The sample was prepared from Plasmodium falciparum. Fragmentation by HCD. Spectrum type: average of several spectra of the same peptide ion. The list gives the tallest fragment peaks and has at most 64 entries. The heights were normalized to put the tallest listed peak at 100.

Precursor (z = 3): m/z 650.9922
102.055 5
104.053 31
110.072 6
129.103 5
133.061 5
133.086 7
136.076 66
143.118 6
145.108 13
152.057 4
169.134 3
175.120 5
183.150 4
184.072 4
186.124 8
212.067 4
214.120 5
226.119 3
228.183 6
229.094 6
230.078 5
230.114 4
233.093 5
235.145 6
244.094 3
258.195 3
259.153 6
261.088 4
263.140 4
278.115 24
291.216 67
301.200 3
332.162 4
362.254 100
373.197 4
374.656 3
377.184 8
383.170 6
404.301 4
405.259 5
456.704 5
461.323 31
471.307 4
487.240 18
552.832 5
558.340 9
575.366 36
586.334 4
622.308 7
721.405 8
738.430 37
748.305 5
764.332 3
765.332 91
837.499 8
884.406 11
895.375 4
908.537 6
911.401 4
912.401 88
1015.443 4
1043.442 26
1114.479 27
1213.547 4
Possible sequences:
* (+144.10)-NNNYDFMAVYNVAK(+144.10): secure
Modifications: an iTRAQ 4-plex tag on the N-terminus and an iTRAQ 4-plex tag on K14 | Intensity explained: 84% | Bonds covered: 12 of 13
Ion assignments:
362.254 y2
765.332 b5
912.401 b6
291.216 y1
136.076 immonium Y
738.430 y5
575.366 y4
461.323 y3
104.053 immonium M
1114.479 b8
1043.442 b7
278.115 internal NY
487.240 b3
145.108 cleaved tag
884.406 a6
558.340 y4-NH3
377.184 internal VYN
837.499 y6
721.405 y5-NH3
186.124 internal NV-CO
235.145 internal VY-CO
908.537 y7
259.153 b1
229.094 internal NN
748.305 b5-NH3
214.120 internal NV
895.375 b6-NH3
373.197 b2
1213.547 b9
263.140 internal VY
1015.443 a7